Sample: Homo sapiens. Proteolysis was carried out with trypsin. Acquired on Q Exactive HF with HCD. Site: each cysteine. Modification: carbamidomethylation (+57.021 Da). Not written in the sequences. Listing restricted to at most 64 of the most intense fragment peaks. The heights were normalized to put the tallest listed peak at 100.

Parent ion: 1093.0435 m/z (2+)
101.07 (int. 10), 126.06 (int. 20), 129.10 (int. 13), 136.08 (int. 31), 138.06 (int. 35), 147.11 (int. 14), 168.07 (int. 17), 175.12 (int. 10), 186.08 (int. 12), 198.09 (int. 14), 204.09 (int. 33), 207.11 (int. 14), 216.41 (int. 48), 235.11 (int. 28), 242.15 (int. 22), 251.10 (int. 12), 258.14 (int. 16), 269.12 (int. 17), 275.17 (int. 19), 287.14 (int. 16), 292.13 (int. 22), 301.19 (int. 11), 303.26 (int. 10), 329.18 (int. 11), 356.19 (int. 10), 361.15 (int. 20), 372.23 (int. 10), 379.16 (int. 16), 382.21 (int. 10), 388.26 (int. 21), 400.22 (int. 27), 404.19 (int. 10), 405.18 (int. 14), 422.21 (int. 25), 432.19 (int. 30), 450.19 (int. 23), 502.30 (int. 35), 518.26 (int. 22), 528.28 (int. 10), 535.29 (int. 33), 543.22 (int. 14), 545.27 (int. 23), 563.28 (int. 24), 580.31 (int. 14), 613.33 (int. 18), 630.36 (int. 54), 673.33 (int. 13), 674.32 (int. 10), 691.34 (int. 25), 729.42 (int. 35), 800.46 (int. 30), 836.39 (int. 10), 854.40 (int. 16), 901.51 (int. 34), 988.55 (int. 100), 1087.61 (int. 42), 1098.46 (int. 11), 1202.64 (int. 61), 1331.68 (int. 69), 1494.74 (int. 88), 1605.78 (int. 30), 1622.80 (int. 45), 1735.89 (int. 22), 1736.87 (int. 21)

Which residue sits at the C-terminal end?
K (lysine).

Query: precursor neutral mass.
(m/z − 1.00728) × 2 = 2184.072 Da.

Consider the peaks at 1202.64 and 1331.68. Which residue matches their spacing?
Gap 129.04: glutamate (E), residue mass 129.04.

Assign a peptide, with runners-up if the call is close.
YAGSALQYEDVSTAVQNLQK
Est. probability: 0.99
Also possible: none

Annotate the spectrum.
147.11 [y1 +K]; 275.17 [y2 +Q]; 388.26 [y3 +L]; 502.30 [y4 +N]; 630.36 [y5 +Q]; 729.42 [y6 +V]; 800.46 [y7 +A]; 901.51 [y8 +T]; 988.55 [y9 +S]; 1087.61 [y10 +V]; 1202.64 [y11 +D]; 1331.68 [y12 +E]; 1494.74 [y13 +Y]; 1622.80 [y14 +Q]; 1735.89 [y15 +L]; 235.11 [b2 +YA]; 292.13 [b3 +G]; 379.16 [b4 +S]; 450.19 [b5 +A]; 563.28 [b6 +L]; 691.34 [b7 +Q]; 854.40 [b8 +Y]; 129.10 [y1-H2O]; 258.14 [y2-NH3]; 613.33 [y5-NH3]; 1605.78 [y14-NH3]; 361.15 [b4-H2O]; 432.19 [b5-H2O]; 545.27 [b6-H2O]; 673.33 [b7-H2O]; 674.32 [b7-NH3]; 836.39 [b8-H2O]; 207.11 [a2]; 535.29 [a6]; 242.15 [LQ internal]; 287.14 [AGSA internal]; 329.18 [GSAL internal]; 356.19 [QNL internal]; 400.22 [SALQ internal]; 101.07 [imm(Q)]; 136.08 [imm(Y)]

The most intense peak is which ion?
m/z: 988.55 | Ion: y9 | Description: the last 9 residues (STAVQNLQK), charge 1+

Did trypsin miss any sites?
None present.